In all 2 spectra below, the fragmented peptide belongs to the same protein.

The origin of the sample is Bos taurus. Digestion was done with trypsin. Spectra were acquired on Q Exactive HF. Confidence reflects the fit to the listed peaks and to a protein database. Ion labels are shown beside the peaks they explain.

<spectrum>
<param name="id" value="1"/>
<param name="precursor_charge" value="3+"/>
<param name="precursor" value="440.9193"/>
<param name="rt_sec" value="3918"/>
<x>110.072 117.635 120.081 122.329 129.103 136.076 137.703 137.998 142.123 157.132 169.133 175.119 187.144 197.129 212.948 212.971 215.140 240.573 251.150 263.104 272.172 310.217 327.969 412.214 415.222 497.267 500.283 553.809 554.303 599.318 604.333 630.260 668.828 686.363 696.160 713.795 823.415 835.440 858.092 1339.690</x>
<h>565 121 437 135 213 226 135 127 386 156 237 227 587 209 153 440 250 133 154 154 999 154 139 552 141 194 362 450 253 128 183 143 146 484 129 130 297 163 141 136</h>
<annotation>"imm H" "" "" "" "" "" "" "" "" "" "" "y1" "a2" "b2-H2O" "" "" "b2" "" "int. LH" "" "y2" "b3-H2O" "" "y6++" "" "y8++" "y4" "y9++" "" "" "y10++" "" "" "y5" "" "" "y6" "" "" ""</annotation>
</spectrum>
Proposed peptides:
  LTLGLHWVEPR, probability 0.99

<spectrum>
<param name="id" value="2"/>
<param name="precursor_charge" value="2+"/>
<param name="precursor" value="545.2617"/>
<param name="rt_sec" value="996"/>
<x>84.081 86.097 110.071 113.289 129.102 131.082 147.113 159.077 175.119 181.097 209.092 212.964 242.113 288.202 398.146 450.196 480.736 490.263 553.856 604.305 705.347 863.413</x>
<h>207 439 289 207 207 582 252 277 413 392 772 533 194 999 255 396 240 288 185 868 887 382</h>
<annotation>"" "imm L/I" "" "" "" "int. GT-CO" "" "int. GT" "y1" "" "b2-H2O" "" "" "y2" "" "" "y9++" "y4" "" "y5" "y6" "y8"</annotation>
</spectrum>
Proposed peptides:
  EPGTTNSDLR, probability 0.99

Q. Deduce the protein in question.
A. Cadherin-16 (CDH16, Q5E9G7).

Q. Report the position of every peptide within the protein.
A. EPGTTNSDLR (155-164), LTLGLHWVEPR (728-738).

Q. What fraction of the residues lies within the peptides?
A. Coverage: 21 of 829 residues, 3%.